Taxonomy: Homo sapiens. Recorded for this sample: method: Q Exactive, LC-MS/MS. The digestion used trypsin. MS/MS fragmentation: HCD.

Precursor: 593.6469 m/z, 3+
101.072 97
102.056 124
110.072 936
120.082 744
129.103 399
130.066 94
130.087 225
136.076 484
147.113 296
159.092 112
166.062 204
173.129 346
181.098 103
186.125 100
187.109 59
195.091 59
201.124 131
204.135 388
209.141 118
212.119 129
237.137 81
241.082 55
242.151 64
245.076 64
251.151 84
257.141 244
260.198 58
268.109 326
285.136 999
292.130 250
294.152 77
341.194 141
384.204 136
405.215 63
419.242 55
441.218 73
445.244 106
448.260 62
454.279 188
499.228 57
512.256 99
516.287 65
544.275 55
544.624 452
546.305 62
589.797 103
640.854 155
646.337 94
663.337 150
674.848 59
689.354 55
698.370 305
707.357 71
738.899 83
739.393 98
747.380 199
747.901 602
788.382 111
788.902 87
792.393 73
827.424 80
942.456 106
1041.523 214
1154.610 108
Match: FHVDLERELADLHGK
Assignment confidence: 0.99
Formula: C79H123N23O24 | Calculated monoisotopic mass: 1777.9111 Da | Matched intensity: 61% | From protein: 5-aminolevulinate synthase, non-specific, mitochondrial (ALAS1, P13196) | Order not shown by the fragments: L5-D11
Assignments:
immonium E 102.056
immonium H 110.072
immonium F 120.082
y1-H2O 129.103
y1-NH3 130.087
y1 147.113
y2-H2O 186.125
y2-NH3 187.109
y2 204.135
internal-HV-CO 209.141
internal-HV 237.137
internal-LH 251.151
a2 257.141
b2 285.136
y3 341.194
b3 384.204
y4 454.279
b4 499.228
y14+++ 544.624
y11++ 640.854
b11++ 663.337
y12++ 698.370
y13-H2O++ 738.899
y13-NH3++ 739.393
y13++ 747.901